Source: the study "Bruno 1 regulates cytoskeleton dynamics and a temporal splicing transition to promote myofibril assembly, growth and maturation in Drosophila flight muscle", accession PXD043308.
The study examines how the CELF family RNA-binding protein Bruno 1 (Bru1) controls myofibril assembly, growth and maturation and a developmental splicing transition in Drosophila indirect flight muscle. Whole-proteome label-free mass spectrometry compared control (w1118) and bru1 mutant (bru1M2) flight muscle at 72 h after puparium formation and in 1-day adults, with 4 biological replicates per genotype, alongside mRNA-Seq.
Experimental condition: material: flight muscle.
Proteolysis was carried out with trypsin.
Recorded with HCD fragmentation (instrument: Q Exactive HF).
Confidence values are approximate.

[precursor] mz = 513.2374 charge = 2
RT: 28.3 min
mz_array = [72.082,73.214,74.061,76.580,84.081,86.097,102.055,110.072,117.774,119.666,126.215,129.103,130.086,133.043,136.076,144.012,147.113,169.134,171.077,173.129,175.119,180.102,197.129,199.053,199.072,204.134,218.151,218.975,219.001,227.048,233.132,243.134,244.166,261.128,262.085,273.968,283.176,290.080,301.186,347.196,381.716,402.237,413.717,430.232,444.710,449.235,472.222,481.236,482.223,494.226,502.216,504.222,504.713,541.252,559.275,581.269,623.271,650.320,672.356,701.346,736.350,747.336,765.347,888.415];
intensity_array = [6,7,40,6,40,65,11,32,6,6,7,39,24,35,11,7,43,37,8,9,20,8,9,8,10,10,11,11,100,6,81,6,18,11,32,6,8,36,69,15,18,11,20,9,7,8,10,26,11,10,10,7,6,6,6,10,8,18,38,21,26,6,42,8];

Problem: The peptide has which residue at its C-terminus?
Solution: K (lysine).

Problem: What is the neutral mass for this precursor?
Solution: 1024.460 Da [(m/z − 1.00728) × 2].

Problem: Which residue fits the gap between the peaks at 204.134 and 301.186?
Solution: The spacing comes out at 97.052. That corresponds to proline (P), residue mass 97.053.

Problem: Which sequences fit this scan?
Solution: M(ox)LDTM(ox)TPGK - 99%

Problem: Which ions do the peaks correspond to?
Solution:
147.113	y1
204.134	y2
301.186	y3
402.237	y4
650.320	y6
765.347	y7
261.128	b2
129.103	y1-H2O
130.086	y1-NH3
283.176	y3-H2O
701.346	y7-CH4SO
747.336	y7-H2O
197.129	b2-CH4SO
233.132	a2
481.236	prec-CH4SO^2+
74.061	immonium T
84.081	immonium K-NH3
86.097	immonium L/I

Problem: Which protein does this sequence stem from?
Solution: Spectrin beta chain (beta-Spec, Q00963), residues 868 to 876.

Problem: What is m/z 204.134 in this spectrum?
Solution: m/z 204.134 is identified as y2, representing the last 2 residues (GK), charge 1+.

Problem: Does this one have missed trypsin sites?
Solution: There are none.

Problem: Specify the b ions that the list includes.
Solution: b2.